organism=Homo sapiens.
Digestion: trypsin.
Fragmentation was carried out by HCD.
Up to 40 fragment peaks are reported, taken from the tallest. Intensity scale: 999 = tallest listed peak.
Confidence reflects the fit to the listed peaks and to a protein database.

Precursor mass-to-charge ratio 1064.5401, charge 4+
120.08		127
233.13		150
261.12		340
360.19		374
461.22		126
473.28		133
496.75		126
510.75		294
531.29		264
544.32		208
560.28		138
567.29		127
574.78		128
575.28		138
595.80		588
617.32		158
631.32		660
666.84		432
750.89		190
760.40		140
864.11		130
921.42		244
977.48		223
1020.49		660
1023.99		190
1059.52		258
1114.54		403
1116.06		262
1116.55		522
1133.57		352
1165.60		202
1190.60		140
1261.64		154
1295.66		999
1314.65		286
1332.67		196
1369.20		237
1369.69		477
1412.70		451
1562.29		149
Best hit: APVHWSENVIGAAVSFPYVIALDDEFITVHSMLDQQQK, probability 0.90
PTMs: none
Chemical formula: C194H292N48O58S
Monoisotopic mass: 4254.1096 Da
Error: +5.1 ppm
Matched intensity: 93%
Backbone bonds with an ion: 17 of 37
Protein match: Transforming growth factor-beta receptor-associated protein 1 (TGFBRAP1, Q8WUH2)
Position in protein: 242-279
Protein's organism: Homo sapiens
Order not fixed by the main ion series: A1-N8, P17-Y18, L22-I27, T28-V29, S31-D34, Q35-K38
Fragment assignments: y22^2 = 1295.66, b12^2 = 631.32, b9 = 1020.49, b11^2 = 595.80, b10-NH3 = 1116.55, y23^2 isotope = 1369.69, y24^2 = 1412.70, b13^2 = 666.84, y9 = 1114.54, int(PYV) = 360.19, b10 = 1133.57, int(PY) = 261.12, b9^2 = 510.75, y11 = 1314.65, y4 = 531.29, y19^2 = 1116.06, y18^2 = 1059.52, b8 = 921.42, y23^2 = 1369.20, y8 = 977.48, int(PYVIA) = 544.32, y20^2 = 1165.60, b13 = 1332.67, y17^2 = 1023.99, b15-H2O^2 = 750.89, b12 = 1261.64, int(PY-CO) = 233.13, b29-H2O^2 = 1562.29, b11 = 1190.60, int(PYVI) = 473.28, y22^3 = 864.11, b10^2 = 567.29, immonium F = 120.08, b8^2 = 461.22